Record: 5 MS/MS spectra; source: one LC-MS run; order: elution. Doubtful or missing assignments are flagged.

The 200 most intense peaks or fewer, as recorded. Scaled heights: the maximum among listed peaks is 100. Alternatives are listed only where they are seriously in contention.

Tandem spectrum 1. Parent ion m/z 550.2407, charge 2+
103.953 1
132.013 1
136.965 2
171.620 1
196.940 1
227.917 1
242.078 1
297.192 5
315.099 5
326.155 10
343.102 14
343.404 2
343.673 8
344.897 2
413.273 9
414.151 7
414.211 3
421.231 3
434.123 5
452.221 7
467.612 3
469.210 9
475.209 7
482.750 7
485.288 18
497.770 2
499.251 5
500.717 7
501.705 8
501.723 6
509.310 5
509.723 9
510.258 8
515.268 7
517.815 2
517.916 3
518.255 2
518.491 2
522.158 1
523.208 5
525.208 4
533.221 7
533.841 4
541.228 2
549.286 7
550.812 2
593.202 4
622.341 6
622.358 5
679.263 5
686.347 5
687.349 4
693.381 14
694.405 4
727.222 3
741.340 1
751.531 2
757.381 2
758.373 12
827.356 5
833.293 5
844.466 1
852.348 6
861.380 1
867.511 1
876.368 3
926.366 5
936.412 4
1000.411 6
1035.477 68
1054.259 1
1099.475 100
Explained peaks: 421.231 y3 +M(+15.99)VR, 686.347 y5 +HQ, 343.673 y5 2+, 757.381 y6 +A, 1000.411 y7 +Y(+79.97), 500.717 y7 2+, 343.102 b2 +VY(+79.97), 414.151 b3 +A, 679.263 b5 +HQ, 485.288 y4-CH4SO, 622.341 y5-CH4SO, 693.381 y6-CH4SO, 936.412 y7-CH4SO, 541.228 parent-H2O 2+, 1099.475 parent, 687.349 y5 isotope
Possible peptides:
* VY(+79.97)AHQM(+15.99)VR | 0.90
Bond coverage: 4 of 7
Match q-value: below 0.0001

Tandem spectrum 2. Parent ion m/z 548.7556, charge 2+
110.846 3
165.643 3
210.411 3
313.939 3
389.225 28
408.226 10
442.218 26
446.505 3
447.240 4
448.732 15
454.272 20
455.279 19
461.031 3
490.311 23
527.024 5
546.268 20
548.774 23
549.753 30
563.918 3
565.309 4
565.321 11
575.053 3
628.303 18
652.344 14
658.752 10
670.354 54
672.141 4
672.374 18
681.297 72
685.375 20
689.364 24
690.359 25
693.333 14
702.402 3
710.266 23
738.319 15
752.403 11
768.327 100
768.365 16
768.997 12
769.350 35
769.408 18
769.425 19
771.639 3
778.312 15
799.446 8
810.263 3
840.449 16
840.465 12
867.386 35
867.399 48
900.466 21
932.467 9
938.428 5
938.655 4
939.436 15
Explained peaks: 681.297 y5, 768.327 y6 +S, 867.399 y7 +V, 938.428 y8 +A, 454.272 y4-H3PO4, 670.354 y6-H3PO4, 769.425 y7-H3PO4, 840.465 y8-H3PO4
Possible peptides:
* ASAVSELS(+79.97)PR | 0.99
Bond coverage: 4 of 9

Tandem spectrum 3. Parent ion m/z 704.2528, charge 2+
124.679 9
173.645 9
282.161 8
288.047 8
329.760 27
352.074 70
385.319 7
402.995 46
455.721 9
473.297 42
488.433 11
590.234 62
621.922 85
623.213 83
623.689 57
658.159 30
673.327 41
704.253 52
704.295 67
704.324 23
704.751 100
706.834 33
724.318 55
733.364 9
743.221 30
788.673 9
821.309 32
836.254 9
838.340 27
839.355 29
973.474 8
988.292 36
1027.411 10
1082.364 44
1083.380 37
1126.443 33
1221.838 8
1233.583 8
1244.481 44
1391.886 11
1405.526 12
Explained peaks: 838.340 y7, 988.292 b7, 821.309 y7-NH3, 704.253 parent 2+
Possible peptides:
* YYY(+79.97)DGDMIC(+57.02)K | 0.35
* YY(+79.97)YDGDMIC(+57.02)K | 0.15
* Y(+79.97)YYDGDMIC(+57.02)K | 0.05

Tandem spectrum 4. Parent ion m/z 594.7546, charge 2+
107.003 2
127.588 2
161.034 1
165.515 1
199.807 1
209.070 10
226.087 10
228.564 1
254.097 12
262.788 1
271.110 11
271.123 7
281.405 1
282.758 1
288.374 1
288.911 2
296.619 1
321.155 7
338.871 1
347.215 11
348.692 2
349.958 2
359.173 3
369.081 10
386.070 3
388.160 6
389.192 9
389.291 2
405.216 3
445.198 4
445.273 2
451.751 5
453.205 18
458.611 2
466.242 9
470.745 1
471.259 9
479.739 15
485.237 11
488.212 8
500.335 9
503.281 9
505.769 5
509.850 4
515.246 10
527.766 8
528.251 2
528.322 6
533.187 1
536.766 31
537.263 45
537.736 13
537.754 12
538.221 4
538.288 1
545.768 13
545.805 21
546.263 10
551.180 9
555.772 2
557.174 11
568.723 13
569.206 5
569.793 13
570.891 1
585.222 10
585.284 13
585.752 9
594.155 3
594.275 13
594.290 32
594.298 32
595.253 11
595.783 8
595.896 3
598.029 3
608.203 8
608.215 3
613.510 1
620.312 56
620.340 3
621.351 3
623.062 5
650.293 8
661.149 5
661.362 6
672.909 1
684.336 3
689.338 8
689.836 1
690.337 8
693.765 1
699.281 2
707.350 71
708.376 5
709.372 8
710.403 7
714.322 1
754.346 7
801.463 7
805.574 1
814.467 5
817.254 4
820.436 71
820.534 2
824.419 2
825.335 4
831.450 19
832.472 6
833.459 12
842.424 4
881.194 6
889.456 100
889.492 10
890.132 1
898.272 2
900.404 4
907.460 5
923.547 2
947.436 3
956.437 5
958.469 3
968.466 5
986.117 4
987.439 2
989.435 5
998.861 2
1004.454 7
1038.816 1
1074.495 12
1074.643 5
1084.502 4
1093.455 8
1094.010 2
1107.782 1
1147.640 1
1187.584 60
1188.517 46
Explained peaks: 466.242 y4, 620.312 y6 +GP, 707.350 y7 +S, 820.436 y8 +I, 987.439 y9 +S(+79.97), 537.736 y10 2+ +S, 369.081 b3 +NSS(+79.97), 569.206 b5 +IS, 689.338 y7-H2O, 889.456 y9-H3PO4, 271.110 b3-H3PO4, 551.180 b5-H2O, 528.251 b6-H3PO4, 608.203 b6-H2O, 545.768 parent-H3PO4 2+, 585.752 parent-H2O 2+, 359.173 internal GPFG
Possible peptides:
* NSS(+79.97)ISGPFGSR | 0.55
* NS(+79.97)SISGPFGSR | 0.45

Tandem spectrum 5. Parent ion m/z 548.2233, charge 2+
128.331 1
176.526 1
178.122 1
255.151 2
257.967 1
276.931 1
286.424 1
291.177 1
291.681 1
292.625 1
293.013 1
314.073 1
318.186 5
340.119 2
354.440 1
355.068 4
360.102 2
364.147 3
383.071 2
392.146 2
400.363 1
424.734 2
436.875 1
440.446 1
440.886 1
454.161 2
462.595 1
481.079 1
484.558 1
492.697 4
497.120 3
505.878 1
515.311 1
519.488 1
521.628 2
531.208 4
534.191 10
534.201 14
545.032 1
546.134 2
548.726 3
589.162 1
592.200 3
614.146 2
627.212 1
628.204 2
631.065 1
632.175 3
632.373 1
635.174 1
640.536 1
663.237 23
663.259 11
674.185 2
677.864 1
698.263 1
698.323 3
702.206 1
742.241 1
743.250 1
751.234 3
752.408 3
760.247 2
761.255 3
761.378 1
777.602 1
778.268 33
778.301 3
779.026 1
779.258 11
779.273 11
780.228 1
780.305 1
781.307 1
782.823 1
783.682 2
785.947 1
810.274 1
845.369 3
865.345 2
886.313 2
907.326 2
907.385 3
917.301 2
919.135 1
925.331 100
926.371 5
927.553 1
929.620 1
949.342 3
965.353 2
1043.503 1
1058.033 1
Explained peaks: 534.191 y4, 663.237 y5 +E, 778.268 y6 +D, 925.331 y7 +F, 318.186 b3 +GLF, 949.342 b8, 760.247 y6-H2O, 907.326 y7-H2O, 454.161 y7-H2O 2+, 392.146 internal FDE, 635.174 internal FDEY(+79.97)
Possible peptides:
* GLFDEY(+79.97)GSK | 0.99
Bond coverage: 5 of 8
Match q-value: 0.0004

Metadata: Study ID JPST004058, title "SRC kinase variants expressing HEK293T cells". The sample analysed here came from Homo sapiens. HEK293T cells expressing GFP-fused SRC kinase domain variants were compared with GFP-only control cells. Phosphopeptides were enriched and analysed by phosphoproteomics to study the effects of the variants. Sample conditions: strain: HEK293T; material: cell lysate; extract: TiO2 phosphopeptide enrichment. The protein sample was treated with trypsin for digestion.